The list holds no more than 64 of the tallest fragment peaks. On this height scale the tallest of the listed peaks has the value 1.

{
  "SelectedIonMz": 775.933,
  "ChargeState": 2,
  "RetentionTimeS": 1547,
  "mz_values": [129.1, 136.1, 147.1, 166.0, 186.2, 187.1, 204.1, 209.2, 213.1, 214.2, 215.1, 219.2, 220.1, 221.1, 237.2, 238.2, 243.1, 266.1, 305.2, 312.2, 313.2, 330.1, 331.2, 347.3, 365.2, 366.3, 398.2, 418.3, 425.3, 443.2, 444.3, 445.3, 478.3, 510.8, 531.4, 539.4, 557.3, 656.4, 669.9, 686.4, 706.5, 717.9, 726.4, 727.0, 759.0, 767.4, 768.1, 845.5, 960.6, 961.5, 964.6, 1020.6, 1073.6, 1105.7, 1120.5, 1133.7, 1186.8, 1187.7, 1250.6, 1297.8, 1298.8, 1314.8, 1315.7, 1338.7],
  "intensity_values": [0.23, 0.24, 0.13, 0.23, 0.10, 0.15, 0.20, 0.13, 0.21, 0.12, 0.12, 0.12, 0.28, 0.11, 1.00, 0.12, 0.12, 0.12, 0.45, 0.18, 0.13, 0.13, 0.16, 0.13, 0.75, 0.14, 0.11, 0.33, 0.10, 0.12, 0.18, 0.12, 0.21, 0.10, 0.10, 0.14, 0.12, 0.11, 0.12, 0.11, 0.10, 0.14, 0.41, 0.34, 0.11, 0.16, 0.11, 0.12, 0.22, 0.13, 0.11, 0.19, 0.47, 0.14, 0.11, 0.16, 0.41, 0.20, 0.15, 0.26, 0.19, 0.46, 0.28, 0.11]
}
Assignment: VHQILDDAQIITGK (confidence 99%)
Modified residues: none | Formula: C68H115N19O22 | Calculated monoisotopic mass: 1549.8464 Da | Cleavages seen: 11 of 13 | Species: Nitrosopumilus maritimus | Measured neutral mass: 1549.851 Da
Fragment ions: y1-18 at 129.1, y1 at 147.1, y2-18 at 186.2, y2 at 204.1, a2 at 209.2, b2-18 at 219.2, b2 at 237.2, y3 at 305.2, b3-18 at 347.3, b3 at 365.2, b3 isotope at 366.3, y4 at 418.3, b4 at 478.3, b9^2+ at 510.8, y5 at 531.4, b6 at 706.5, y13^2+ at 726.4, y8 at 845.5, y9 at 960.6, y9 isotope at 961.5, b9 at 1020.6, y10 at 1073.6, b10 at 1133.7, y11 at 1186.8, y11 isotope at 1187.7, y12-17 at 1297.8, y12-17 isotope at 1298.8, y12 at 1314.8, y12 isotope at 1315.7

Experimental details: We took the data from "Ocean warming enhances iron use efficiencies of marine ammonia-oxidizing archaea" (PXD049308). Derived from Nitrosopumilus maritimus SCM1. Mid-exponential cells; proteins extracted by modified bead-beating method, trypsin digested; LC-MS/MS on Dionex nanoLC coupled to Thermo Orbitrap Fusion. The proteins had been digested by trypsin. What were the spectra measured on? Orbitrap Fusion. Fragment masses are of low resolution, good to about 0.5 m/z.